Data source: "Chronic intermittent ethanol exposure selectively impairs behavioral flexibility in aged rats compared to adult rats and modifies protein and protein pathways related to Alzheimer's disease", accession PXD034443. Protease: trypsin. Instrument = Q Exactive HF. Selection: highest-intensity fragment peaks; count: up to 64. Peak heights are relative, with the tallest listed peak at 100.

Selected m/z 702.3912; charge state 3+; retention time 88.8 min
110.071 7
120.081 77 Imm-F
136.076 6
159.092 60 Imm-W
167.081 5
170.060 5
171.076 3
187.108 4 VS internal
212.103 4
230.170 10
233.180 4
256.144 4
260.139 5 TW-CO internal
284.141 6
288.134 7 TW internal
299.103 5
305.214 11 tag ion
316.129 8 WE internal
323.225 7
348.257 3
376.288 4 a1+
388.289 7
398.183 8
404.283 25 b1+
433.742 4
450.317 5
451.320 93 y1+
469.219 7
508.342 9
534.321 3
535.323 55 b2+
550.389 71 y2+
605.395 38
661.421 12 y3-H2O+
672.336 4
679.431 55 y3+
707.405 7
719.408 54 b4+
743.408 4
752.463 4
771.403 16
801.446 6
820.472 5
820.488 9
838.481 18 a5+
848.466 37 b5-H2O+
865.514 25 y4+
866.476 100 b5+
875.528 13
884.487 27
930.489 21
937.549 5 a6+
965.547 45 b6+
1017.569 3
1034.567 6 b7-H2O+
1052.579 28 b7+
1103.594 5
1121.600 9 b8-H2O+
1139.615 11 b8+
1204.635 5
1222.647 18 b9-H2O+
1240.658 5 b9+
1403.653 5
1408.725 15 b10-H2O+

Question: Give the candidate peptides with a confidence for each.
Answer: [+304.2071]-VMPSFVSSTWEVK[+304.2071]
How sure: firm, 99%
Next best: none

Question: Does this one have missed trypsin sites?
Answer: No site was missed.

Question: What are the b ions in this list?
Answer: b1, b2, b4, b5, b6, b7, b8 and b9.

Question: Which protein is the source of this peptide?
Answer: Mitogen-activated protein kinase 4 (Mapk4, Q63454), residues 233 to 245.